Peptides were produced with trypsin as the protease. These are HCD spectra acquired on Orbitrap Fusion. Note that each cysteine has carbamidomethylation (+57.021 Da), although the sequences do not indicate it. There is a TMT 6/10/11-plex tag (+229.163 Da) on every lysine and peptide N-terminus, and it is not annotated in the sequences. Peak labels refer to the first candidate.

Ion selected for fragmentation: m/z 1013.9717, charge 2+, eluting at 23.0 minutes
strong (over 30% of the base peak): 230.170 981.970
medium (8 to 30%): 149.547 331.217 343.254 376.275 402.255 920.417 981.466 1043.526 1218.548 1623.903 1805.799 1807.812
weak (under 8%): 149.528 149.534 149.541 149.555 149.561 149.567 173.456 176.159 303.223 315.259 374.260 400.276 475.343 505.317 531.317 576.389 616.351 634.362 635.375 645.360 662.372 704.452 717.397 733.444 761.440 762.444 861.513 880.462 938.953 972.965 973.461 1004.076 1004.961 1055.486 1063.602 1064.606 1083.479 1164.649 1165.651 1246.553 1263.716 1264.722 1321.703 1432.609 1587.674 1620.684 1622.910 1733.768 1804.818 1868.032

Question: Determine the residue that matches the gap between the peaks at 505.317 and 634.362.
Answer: The gap is 129.045, which matches glutamate (E), residue mass 129.043.

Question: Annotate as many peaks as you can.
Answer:
* 230.170 = intact tag
* 315.259 = a1
* 343.254 = b1
* 376.275 = y1
* 400.276 = b2
* 505.317 = y2
* 531.317 = b3
* 616.351 = y3-H2O
* 634.362 = y3
* 645.360 = b4
* 717.397 = y4-CH4SO
* 880.462 = y5-CH4SO
* 920.417 = b6
* 981.970 = p-CH4SO^2+
* 1004.961 = p-H2O^2+
* 1043.526 = y6-CH4SO
* 1055.486 = a7
* 1083.479 = b7
* 1218.548 = a8
* 1246.553 = b8
* 1587.674 = b11-CH4SO
* 1620.684 = y11-CH4SO

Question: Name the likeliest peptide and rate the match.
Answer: {"IGMNCDYYM[+15.9949]EEK": "firm, 99%"}

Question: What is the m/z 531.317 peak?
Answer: It is b3 at m/z 531.317: the first 3 residues (IGM), charge 1+.